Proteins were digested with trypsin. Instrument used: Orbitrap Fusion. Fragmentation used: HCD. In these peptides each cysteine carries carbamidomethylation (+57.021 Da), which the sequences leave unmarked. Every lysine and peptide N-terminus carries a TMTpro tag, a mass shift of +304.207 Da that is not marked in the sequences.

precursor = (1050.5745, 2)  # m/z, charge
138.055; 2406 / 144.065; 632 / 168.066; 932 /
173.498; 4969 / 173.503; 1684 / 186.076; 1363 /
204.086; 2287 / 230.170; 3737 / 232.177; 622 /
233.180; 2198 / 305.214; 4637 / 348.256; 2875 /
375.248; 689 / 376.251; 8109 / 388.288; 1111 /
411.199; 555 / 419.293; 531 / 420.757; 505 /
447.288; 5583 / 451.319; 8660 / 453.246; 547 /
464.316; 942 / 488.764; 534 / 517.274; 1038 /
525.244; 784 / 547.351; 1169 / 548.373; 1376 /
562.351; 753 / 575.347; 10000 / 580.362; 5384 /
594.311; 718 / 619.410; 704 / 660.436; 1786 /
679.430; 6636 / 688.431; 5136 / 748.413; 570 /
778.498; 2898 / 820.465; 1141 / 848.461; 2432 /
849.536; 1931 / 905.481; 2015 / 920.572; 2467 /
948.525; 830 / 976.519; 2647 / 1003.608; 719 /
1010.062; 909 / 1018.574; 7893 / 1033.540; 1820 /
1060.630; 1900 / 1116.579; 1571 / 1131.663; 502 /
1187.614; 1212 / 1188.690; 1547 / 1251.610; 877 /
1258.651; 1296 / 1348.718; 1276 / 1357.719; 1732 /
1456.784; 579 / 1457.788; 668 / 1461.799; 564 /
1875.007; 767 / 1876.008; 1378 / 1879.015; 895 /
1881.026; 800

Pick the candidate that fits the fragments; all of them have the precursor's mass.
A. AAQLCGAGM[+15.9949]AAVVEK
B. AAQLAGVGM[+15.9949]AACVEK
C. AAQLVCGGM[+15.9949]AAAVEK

A fits best. Number of matched b and y ions: 15 for A, 7 for B and 7 for C.

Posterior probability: 0.99
Identified fragments:
305.214,tag ion
348.256,a1
376.251,b1
419.293,a2
447.288,b2
451.319,y1
547.351,a3
562.351,y2-18
575.347,b3
580.362,y2
660.436,a4
679.430,y3
688.431,b4
778.498,y4
820.465,a5
848.461,b5
849.536,y5
905.481,b6
920.572,y6
948.525,a7
976.519,b7
1003.608,y7-64
1018.574,prec-64^2
1033.540,b8
1060.630,y8-64
1116.579,b9-64
1131.663,y9-64
1187.614,b10-64
1188.690,y10-64
1251.610,b10
1258.651,b11-64
1348.718,y11-64
1357.719,b12-64
1456.784,b13-64
1457.788,b13-64+i
1461.799,y12-64